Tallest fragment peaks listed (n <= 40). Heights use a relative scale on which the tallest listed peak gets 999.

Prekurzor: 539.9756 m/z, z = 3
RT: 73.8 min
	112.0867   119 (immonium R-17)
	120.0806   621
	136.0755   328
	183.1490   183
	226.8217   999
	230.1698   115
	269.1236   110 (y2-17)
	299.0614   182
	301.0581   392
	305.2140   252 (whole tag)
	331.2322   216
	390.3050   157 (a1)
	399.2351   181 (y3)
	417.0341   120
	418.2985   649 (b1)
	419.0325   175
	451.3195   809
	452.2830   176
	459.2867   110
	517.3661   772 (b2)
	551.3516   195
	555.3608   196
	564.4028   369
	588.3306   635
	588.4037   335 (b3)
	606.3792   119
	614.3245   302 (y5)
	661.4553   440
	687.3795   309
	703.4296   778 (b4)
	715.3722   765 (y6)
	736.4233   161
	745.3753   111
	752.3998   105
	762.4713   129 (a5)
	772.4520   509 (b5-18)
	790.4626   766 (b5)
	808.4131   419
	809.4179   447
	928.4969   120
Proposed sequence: (+304.21)-LVADSITSQLE(-18.01)R (confidence 0.80)

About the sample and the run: The digestion used trypsin. For these measurements the instrument was Orbitrap Fusion Lumos.